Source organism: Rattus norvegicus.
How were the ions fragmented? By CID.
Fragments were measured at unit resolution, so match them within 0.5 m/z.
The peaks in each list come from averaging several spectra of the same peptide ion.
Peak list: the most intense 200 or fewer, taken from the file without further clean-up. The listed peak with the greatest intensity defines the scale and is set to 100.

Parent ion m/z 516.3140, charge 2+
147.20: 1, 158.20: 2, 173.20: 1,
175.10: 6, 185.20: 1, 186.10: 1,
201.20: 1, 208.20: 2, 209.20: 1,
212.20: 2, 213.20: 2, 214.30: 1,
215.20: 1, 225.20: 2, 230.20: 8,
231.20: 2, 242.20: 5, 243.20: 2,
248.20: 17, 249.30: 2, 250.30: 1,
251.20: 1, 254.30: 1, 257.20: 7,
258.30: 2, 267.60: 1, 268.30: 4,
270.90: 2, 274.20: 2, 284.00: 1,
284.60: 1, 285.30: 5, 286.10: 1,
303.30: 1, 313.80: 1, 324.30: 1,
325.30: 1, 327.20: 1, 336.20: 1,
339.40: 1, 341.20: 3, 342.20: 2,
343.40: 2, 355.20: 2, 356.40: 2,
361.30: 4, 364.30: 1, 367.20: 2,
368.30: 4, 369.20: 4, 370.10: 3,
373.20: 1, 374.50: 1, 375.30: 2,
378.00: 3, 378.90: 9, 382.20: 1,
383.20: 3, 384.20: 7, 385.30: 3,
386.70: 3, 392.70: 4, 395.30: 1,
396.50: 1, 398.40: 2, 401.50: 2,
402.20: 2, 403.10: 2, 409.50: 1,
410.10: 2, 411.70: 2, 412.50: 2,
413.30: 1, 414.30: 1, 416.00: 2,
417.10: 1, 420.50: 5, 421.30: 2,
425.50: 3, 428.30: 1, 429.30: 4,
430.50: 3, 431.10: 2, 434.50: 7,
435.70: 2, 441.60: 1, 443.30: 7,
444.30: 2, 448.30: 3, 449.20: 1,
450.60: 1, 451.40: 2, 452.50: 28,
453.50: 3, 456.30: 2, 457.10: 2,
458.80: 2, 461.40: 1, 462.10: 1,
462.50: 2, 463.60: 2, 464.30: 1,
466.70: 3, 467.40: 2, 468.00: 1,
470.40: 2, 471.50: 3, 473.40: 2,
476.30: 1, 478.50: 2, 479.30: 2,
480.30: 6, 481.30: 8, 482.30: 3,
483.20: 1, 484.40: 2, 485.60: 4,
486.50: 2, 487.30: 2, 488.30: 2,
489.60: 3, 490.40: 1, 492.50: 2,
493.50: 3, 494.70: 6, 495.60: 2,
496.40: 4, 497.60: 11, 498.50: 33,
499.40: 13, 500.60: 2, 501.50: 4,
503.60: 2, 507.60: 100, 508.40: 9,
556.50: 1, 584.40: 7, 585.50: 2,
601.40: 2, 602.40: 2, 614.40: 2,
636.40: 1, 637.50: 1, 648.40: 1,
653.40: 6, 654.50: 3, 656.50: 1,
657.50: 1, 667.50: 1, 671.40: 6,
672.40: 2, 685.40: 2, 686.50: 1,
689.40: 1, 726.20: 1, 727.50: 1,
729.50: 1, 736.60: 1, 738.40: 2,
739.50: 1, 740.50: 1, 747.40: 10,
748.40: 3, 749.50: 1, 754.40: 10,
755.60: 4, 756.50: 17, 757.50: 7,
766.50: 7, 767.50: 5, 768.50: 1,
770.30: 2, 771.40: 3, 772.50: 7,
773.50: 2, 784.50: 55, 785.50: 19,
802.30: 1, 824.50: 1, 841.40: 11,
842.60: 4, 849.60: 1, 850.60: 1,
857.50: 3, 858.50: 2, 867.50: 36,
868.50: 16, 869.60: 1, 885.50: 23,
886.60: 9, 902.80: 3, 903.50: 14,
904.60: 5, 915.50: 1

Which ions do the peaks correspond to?
230.20 = y2-H2O | 248.20 = y2 | 257.20 = a2 | 361.30 = y3 | 367.20 = b3-NH3 | 384.20 = b3 | 448.30 = y4 | 449.20 = y4 isotope | 452.50 = y8++ | 507.60 = precursor-H2O++ | 584.40 = b5 | 585.50 = b5 isotope | 653.40 = b6-H2O | 654.50 = b6-H2O isotope | 671.40 = b6 | 672.40 = b6 isotope | 747.40 = y7 | 748.40 = y7 isotope | 756.50 = a7 | 766.50 = b7-H2O | 784.50 = b7 | 785.50 = b7 isotope | 867.50 = b8-H2O | 885.50 = b8 | 886.60 = b8 isotope | 903.50 = y8 | 904.60 = y8 isotope

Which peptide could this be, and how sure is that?
KRVEASITK
Est. probability: 99%
Other candidates: -

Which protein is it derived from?
Complement C4 (C4, P08649), residues 1161 to 1169.

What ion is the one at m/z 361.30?
m/z 361.30 is assigned as y3, that is, the last 3 residues (ITK), charge 1+.

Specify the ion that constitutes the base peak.
At m/z 507.60 the ion is precursor-H2O++, which denotes the whole peptide after loss of water.